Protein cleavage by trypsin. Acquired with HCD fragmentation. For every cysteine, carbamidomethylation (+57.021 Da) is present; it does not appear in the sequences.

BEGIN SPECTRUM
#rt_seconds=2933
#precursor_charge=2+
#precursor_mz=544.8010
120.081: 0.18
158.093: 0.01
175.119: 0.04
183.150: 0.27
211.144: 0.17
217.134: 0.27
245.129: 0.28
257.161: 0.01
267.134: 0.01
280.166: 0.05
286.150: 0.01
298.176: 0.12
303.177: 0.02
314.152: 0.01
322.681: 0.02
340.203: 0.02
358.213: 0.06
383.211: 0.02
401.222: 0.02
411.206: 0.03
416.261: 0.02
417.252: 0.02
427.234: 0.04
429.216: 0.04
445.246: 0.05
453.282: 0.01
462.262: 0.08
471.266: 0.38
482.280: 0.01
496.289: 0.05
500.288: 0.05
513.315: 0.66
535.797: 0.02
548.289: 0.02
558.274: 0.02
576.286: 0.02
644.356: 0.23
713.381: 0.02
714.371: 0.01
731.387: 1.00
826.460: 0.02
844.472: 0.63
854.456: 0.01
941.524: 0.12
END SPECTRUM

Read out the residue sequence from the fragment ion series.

Precursor at m/z 544.8010 and 2+, hence neutral mass 1087.587 Da.

y series, C-terminal residue first, counted from water plus a proton (19.018):
y1 175.119: +156.101 = R
y? 303.177: +128.058 = maybe Q, or A + G; order not shown
y? 416.261: +113.084 = L/I
y? 513.315: +97.054 = P
y? 644.356: +131.041 = M
y? 731.387: +87.031 = S
y? 844.472: +113.085 = L/I
y? 941.524: +97.052 = P
Gap from the last y ion to MH+: 147.07 = F

Start at 1.007 (a proton) and follow the b series from the N-terminus:
b2 245.129: +244.122 = maybe F + P, or L/I + M; order not shown
b3 358.213: +113.084 = L/I
b4 445.246: +87.033 = S
b5 576.286: +131.040 = M

Reading, N- to C-terminus: FPLSMPL[128.058 Da]R (unresolved stretches are given as masses). Each L may be isoleucine.

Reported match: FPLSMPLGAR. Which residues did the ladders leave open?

- GA: calculated 128.059, observed 128.058
The whole peptide comes to 1087.585 Da, against 1087.587 measured.

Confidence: almost certain, 99%
Peak annotations:
  731.387 y7
  513.315 y5
  844.472 y8
  471.266 y9(2+)
  245.129 b2
  217.134 a2
  183.150 PL-CO internal
  644.356 y6
  120.081 imm(F)
  211.144 PL internal
  298.176 PLS internal
  941.524 y9
  462.262 y9-H2O(2+)
  358.213 b3
  496.289 y5-NH3
  445.246 b4
  280.166 PLS-H2O internal
  429.216 PLSM internal
  175.119 y1
  427.234 b4-H2O
  417.252 a4
  826.460 y8-H2O
  303.177 y3
  416.261 y4
  576.286 b5
  535.797 p-H2O(2+)
  340.203 b3-H2O
  713.381 y7-H2O
  558.274 b5-H2O
  548.289 a5
  322.681 y6(2+)
  257.161 y5(2+)
  158.093 y1-NH3
  286.150 y3-NH3